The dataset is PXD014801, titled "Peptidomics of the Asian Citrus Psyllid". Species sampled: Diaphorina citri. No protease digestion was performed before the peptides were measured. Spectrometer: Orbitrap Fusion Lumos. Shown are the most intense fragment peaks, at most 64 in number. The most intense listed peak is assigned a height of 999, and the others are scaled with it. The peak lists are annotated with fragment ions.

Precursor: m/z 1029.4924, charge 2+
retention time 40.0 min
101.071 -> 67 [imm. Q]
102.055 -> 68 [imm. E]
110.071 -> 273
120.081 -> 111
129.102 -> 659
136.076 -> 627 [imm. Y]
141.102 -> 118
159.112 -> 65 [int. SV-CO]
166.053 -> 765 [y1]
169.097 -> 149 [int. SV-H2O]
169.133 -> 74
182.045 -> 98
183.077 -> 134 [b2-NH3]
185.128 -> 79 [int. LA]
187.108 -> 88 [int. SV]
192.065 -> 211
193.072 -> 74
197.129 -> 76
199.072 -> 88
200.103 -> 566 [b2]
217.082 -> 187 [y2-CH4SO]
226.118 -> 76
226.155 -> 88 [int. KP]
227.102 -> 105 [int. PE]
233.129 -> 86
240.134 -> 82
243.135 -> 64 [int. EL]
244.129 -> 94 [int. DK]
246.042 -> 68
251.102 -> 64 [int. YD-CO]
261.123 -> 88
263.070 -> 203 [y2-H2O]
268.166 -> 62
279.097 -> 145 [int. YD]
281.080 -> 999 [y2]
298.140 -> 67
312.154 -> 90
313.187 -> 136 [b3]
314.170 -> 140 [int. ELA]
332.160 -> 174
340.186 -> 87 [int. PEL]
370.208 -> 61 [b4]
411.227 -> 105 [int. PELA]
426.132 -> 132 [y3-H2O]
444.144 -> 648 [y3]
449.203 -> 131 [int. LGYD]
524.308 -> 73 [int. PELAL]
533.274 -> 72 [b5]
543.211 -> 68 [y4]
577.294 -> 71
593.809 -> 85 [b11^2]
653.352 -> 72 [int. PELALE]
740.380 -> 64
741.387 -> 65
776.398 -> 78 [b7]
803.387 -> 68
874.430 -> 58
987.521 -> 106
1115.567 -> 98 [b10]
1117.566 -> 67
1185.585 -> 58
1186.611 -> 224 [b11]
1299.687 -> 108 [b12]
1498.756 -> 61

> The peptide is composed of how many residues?
Length: 18 residues.

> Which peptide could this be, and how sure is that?
AQLGYDKPELALESVYDM[Oxidation]
P(correct): 0.99

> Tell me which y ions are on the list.
y1, y2, y3 and y4.

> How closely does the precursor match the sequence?
The theoretical value, m/z 1029.4904, yields a relative error of +1.9 ppm.

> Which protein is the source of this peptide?
Cytochrome c oxidase subunit 5A, mitochondrial (LOC103510081, A0A1S4ECN5), residues 139 to 156.